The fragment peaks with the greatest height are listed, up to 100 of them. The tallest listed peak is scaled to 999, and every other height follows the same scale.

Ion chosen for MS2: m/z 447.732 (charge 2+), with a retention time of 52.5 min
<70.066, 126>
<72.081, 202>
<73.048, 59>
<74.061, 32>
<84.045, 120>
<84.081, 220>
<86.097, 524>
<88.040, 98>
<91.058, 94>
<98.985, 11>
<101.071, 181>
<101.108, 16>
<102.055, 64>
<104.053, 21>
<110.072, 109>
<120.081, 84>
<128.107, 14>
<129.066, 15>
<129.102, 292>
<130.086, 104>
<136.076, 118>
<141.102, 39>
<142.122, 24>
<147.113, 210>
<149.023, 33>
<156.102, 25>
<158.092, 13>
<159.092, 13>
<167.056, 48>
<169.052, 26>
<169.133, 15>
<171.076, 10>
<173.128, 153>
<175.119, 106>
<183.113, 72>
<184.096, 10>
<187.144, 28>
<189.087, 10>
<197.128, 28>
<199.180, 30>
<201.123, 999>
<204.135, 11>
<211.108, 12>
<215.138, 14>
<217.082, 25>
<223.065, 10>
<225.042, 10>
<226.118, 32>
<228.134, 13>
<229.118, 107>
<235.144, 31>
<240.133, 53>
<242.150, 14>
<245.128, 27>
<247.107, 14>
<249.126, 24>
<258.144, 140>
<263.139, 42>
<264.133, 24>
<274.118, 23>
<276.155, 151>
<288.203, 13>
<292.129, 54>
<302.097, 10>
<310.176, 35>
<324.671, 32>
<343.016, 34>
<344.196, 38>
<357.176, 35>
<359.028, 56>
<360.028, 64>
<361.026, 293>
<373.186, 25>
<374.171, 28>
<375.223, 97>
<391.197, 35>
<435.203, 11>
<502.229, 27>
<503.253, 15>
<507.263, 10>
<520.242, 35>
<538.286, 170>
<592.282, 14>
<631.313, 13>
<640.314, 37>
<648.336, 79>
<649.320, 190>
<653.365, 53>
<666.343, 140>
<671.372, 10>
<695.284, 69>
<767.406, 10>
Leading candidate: DLQYVEK, 99%
Calculated mass: 893.4494 Da
Share of listed intensity explained: 66%
Protein: Noelin (Olfm1, O88998)
Taxon: Mus musculus
Measured neutral mass: 893.449 Da
Ion assignments: 147.113 = y1; 276.155 = y2; 375.223 = y3; 538.286 = y4; 666.343 = y5; 229.118 = b2; 357.176 = b3; 520.242 = b4; 129.102 = y1-H2O; 130.086 = y1-NH3; 258.144 = y2-H2O; 648.336 = y5-H2O; 649.320 = y5-NH3; 324.671 = y5-H2O²⁺; 211.108 = b2-H2O; 502.229 = b4-H2O; 88.040 = a1; 201.123 = a2; 235.144 = internal-YV-CO; 242.150 = internal-LQ; 263.139 = internal-YV; 264.133 = internal-QY-CO; 292.129 = internal-QY; 391.197 = internal-QYV; 72.081 = V immonium; 84.045 = E-H2O immonium; 84.081 = K-NH3 immonium; 86.097 = L/I immonium; 101.071 = Q immonium; 101.108 = K immonium; 102.055 = E immonium; 136.076 = Y immonium

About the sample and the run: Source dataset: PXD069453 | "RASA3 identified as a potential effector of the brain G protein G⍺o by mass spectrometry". organism=Mus musculus. The sample: material: whole brain lysate immunoprecipitate; treatment: control IgG IP; extract: gel plug in-gel tryptic digest. Cleaved with trypsin. The mass spectrometer used for acquisition was Q Exactive Plus.